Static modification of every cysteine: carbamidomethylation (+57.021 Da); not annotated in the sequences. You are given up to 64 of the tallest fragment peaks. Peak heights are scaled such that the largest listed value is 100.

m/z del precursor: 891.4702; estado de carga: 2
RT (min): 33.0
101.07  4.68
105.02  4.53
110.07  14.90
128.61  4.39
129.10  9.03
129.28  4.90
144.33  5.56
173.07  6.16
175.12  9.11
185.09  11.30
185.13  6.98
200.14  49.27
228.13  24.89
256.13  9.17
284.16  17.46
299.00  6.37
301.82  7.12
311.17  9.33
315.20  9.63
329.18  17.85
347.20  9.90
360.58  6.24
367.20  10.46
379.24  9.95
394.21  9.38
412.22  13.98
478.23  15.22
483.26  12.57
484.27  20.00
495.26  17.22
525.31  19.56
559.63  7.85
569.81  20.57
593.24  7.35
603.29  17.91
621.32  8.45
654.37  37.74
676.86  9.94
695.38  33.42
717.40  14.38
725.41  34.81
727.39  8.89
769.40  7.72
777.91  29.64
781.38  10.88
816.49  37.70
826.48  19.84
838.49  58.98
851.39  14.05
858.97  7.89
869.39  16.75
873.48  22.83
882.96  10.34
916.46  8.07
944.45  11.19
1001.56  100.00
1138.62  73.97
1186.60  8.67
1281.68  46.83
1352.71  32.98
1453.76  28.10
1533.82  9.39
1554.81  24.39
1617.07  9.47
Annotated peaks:
y1 +R: 175.12
y3 +AT: 347.20
y4 +H: 484.27
y6 +GI: 654.37
y7 +A: 725.41
y8 +L: 838.49
y9 +Y: 1001.56
y10 +H: 1138.62
y10 2+: 569.81
y11 +E[+14.0157]: 1281.68
y12 +A: 1352.71
y12 2+: 676.86
y13 +T: 1453.76
y13 2+: 727.39
y14 +T: 1554.81
y14 2+: 777.91
b2 +NI: 228.13
b3 +T: 329.18
b7: 781.38
b8 +Y: 944.45
y14-NH3 2+: 769.40
b3-H2O: 311.17
b4-H2O: 412.22
b5-H2O: 483.26
a2: 200.14
a8: 916.46
precursor-NH3 2+: 882.96
int LA: 185.13
Imm-H: 110.07
Shortlist:
- NITTAE[+14.0157]HYLAGIHATR | 0.90
Calculated mass: 1780.9220 Da
Intensity explained: 64%
Bonds covered: 12 of 15
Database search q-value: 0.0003
Observed mass: 1780.926 Da

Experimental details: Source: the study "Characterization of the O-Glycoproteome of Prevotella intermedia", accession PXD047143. Derived from Prevotella intermedia ATCC 25611 = DSM 20706. Recorded for this sample: strain: ATCC 25611. Proteins were proteolysed with trypsin. Source instrument: Orbitrap Fusion Lumos.